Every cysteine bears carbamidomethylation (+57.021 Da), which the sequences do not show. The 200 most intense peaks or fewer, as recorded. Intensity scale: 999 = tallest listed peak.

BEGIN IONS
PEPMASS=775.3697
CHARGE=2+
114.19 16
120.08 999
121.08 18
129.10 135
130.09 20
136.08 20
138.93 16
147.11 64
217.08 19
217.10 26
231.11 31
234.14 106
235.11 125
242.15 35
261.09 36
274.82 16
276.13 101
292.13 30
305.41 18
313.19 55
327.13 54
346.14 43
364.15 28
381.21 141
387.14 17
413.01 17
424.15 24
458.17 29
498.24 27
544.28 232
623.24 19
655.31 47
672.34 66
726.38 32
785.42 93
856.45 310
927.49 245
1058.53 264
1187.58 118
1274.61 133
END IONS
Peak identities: 147.11 y1, 234.14 y2, 381.21 y3, 544.28 y4, 672.34 y5, 785.42 y6, 856.45 y7, 927.49 y8, 1058.53 y9, 1187.58 y10, 1274.61 y11, 276.13 b3, 623.24 b6, 129.10 y1-18, 130.09 y1-17, 655.31 y5-17, 217.08 int. SE, 217.10 int. FS-18, 235.11 int. FS, 242.15 int. LQ, 261.09 int. EM, 292.13 int. QY, 313.19 int. ALQ, 346.14 int. FSE-18, 364.15 int. FSE, 120.08 Imm-F, 136.08 Imm-Y, 121.08 Imm-F iso1
Putative peptide: GAFSEMAALQYFSK
Confidence: high, 99%
Modified residues: none; Chemical formula: C71H104N16O21S; Error: -2.2 ppm; Share of listed intensity explained: 92%; Bond coverage: 11 of 13; Taxon: Nitrososphaera viennensis; Precursor neutral mass: 1548.725 Da; Residues the ladder does not order: G1-F3

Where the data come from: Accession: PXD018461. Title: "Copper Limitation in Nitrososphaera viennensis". Derived from Nitrososphaera viennensis EN76. The sample: strain: EN76; material: cells; treatment: copper limitation (TETA chelator); time: 13 days; extract: TRIzol protein extract. The proteins were cleaved with trypsin. The instrument in this experiment was Q Exactive Plus. Fragments with a clear isotope pattern were recalculated as singly charged ions.